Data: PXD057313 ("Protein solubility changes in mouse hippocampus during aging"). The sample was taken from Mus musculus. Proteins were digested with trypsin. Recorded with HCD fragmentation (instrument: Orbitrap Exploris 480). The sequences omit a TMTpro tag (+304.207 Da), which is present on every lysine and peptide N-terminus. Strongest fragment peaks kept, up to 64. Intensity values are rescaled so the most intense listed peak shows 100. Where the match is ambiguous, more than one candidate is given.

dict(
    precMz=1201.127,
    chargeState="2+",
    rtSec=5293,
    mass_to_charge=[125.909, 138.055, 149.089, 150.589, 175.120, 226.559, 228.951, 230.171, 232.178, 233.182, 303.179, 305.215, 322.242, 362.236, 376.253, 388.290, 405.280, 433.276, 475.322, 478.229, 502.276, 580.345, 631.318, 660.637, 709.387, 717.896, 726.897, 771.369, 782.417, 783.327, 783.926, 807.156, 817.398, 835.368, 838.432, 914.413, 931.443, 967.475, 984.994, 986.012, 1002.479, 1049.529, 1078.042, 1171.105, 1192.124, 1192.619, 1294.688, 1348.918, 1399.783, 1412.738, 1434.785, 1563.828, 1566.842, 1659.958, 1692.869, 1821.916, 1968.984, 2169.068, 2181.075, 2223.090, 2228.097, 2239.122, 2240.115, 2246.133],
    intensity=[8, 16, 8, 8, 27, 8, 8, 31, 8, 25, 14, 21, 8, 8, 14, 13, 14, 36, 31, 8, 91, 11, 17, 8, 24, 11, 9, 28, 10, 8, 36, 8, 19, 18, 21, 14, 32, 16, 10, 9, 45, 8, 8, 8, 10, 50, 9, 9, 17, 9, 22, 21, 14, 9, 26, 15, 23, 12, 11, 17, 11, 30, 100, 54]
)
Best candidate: QFEEEKANWEAQQR (prob. 99%)
Modified residues: only the fixed ones
Molecular formula: C93[13C]14H163N25[15N]4O33
Calculated mass: 2400.2319 Da
Intensity explained: 54%
Backbone bonds with an ion: 13 of 13
Annotation: 502.276 -> y4, 1192.619 -> prec-17(2+), 1002.479 -> y8, 433.276 -> b1, 783.926 -> b8-18(2+), 931.443 -> y7, 175.120 -> y1, 1692.869 -> y11, 709.387 -> b3, 1968.984 -> y13, 1434.785 -> y9, 1563.828 -> y10, 838.432 -> b4, 305.215 -> whole tag, 817.398 -> y6, 1399.783 -> b6, 631.318 -> y5, 967.475 -> b5, 1821.916 -> y12, 405.280 -> a1, 914.413 -> y7-17, 303.179 -> y2, 1566.842 -> b8-18, 717.896 -> y9(2+), 580.345 -> b2, 1192.124 -> prec-18(2+), 782.417 -> y10(2+), 984.994 -> y13(2+), 986.012 -> b11(2+)